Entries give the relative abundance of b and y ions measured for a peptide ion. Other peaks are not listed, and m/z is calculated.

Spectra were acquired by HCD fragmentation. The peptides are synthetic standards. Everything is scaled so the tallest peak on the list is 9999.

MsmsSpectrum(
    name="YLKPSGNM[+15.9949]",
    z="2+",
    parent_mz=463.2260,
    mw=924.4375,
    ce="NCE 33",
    mzs=np.array([166.053,277.155,280.096,337.118,381.694,405.250,424.150,521.202,646.356,649.297,760.399,762.381]),
    intensities=np.array([5297,2600,900,400,500,600,800,6498,600,9999,1000,3701]),
    assignment=["y1","b2","y2","y3","y7²⁺","b3","y4","y5","b6","y6","b7","y7"]
)

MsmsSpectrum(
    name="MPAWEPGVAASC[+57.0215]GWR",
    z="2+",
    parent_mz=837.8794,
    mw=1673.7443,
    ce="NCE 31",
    mzs=np.array([175.119,229.101,300.138,418.220,486.217,530.753,578.250,615.260,665.282,736.320,772.359,807.357,906.425,963.447,1060.499,1189.542,1375.621,1446.658]),
    intensities=np.array([600,700,2700,100,800,600,100,1400,400,500,300,1200,100,700,9999,1899,500,400]),
    assignment=["y1","b2","b3","y3","b4","y10²⁺","y4","b5","y5","y6","y14²⁺","y7","y8","y9","y10","y11","y12","y13"]
)

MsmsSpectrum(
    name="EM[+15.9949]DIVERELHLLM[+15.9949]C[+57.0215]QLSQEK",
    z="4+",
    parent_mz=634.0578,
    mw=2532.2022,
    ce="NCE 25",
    mzs=np.array([147.113,276.155,302.669,404.214,446.713,491.246,520.231,547.937,576.773,601.281,604.330,634.801,643.989,677.012,691.343,714.706,732.389,747.885,753.049,796.373,802.060,821.402,892.419,901.418,965.447,1021.989,1039.455]),
    intensities=np.array([833,833,833,666,1000,9833,333,1833,333,2834,9999,1000,833,3999,500,1166,1500,500,7831,333,1000,833,3667,1333,1000,500,500]),
    assignment=["y1","y2","y5²⁺","y3","y7²⁺","y4","y8²⁺","b13³⁺","y9²⁺","b14³⁺","y5","b10²⁺","y15³⁺","y16³⁺","b11²⁺","y17³⁺","y6","b12²⁺","y18³⁺","b19³⁺","y19³⁺","b13²⁺","y7","b14²⁺","b15²⁺","b16²⁺","y8"]
)